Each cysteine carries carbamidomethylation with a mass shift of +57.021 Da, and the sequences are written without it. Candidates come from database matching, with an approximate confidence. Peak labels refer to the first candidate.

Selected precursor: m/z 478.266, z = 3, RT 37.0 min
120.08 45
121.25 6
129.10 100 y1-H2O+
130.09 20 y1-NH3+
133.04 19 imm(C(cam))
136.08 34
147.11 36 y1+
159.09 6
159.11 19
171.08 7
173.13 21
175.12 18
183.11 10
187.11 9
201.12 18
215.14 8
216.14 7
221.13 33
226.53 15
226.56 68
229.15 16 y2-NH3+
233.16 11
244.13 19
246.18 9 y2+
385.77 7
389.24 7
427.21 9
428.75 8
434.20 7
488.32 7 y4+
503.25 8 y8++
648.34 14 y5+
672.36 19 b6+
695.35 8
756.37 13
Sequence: KLSVEDLCNKVK
Match confidence: near certain
Lower-ranked matches: none close
Modified residues: only the fixed ones | Theoretical neutral mass: 1431.7756 Da | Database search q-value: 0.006 | Source protein: Formiminotransferase-cyclodeaminase (CBS1_04745, A0ABX5QUM4) | Species: Fervidobacterium changbaicum | Observed mass: 1431.776 Da

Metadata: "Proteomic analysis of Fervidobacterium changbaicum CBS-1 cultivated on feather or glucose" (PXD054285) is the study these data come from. Sample origin: Fervidobacterium changbaicum. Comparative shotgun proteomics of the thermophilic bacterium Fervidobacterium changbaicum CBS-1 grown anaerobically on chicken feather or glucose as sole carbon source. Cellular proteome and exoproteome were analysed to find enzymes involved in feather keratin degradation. Conditions of this sample: strain: CBS-1; genome: CP026721. The protease here was trypsin. Spectrometer: Orbitrap Exploris 480.